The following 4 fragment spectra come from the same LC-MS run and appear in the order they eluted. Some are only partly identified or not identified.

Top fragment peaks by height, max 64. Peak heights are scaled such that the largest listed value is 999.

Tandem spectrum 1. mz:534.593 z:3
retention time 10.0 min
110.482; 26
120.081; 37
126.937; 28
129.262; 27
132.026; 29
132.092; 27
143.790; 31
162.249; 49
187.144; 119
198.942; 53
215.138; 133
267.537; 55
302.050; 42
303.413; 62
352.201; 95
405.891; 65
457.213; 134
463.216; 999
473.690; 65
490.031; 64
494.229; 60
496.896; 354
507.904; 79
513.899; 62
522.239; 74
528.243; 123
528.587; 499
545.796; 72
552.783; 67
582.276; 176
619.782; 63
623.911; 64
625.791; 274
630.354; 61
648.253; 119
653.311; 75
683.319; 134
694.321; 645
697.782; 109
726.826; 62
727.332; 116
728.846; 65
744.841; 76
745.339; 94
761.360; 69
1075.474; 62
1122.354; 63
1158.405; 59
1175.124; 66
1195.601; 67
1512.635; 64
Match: ITHSPQAHDNPQEK (90%)
Modifications: none
Stretches of unproven order: P5-D9, N10-K14
Identified fragments:
582.28,y10 2+
625.79,y11 2+
694.32,y12 2+
463.22,y12 3+
744.84,y13 2+
496.90,y13 3+
215.14,b2
352.20,b3
494.23,b9 2+
187.14,a2
528.59,p-H2O 3+
745.34,y13 2+ isotope

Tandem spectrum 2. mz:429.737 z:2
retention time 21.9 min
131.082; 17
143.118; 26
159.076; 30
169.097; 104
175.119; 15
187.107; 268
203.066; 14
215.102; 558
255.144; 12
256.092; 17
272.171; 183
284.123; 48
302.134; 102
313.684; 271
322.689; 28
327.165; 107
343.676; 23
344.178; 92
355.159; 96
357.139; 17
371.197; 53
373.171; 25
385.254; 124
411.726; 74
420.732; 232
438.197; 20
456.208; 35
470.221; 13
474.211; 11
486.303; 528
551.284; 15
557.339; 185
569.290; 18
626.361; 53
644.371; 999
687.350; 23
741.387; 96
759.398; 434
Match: VDSATIPR (99%)
Modifications: none
Stretches of unproven order: none
Identified fragments:
175.12,y1
272.17,y2
385.25,y3
486.30,y4
557.34,y5
644.37,y6
322.69,y6 2+
759.40,y7
215.10,b2
302.13,b3
373.17,b4
255.14,y2-NH3
626.36,y6-H2O
313.68,y6-H2O 2+
741.39,y7-H2O
371.20,y7-H2O 2+
284.12,b3-H2O
355.16,b4-H2O
456.21,b5-H2O
569.29,b6-H2O
187.11,a2
420.73,p-H2O 2+
131.08,int. SA-CO
159.08,int. SA
203.07,int. DS

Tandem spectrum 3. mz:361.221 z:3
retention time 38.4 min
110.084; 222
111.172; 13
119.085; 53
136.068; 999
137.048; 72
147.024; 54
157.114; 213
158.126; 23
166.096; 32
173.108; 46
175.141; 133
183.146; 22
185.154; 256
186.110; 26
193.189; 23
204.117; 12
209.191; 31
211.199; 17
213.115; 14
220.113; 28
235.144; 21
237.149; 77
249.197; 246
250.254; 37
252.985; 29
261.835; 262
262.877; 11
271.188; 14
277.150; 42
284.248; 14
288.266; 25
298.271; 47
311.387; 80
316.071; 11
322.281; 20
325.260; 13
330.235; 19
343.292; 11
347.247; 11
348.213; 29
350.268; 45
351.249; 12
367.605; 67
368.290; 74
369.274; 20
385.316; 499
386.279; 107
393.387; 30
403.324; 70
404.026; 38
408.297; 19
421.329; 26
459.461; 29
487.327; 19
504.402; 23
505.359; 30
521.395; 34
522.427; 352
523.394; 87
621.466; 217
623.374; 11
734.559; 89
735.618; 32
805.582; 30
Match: YLALVHPLR (60%) / something else (40%)
Identified fragments:
277.15,b2

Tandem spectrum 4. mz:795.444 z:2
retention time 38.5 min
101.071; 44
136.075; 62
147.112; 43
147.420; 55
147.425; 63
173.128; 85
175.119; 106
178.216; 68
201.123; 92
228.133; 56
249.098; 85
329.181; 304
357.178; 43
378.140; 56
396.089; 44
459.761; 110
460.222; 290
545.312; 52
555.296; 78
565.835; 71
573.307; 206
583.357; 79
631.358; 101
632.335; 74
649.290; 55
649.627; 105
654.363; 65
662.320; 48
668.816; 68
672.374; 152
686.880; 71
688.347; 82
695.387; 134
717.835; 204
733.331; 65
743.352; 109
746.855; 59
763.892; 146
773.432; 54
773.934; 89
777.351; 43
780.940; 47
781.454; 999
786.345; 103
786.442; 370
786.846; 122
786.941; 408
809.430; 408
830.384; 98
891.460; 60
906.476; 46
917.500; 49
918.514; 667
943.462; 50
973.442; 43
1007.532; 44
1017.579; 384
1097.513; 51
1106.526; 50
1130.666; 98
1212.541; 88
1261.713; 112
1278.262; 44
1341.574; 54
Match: SIQMIVHPTPTPIR (99%)
Modifications: none
Stretches of unproven order: S1-I2, P8-T9, P10-I13
Identified fragments:
175.12,y1
583.36,y5
781.45,y7
918.51,y8
459.76,y8 2+
1017.58,y9
1130.67,y10
565.84,y10 2+
1261.71,y11
631.36,y11 2+
695.39,y12 2+
201.12,b2
329.18,b3
460.22,b4
573.31,b5
672.37,b6
809.43,b7
1007.53,b9
555.30,b5-H2O
654.36,b6-H2O
173.13,a2
545.31,a5
786.44,p-H2O 2+
101.07,Imm-Q
786.94,p-H2O 2+ isotope

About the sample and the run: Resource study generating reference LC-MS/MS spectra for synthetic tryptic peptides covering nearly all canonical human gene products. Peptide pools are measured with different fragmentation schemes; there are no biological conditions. The sample: run type: standard. The peptide ions were fragmented by HCD. The peptides are synthetic standards.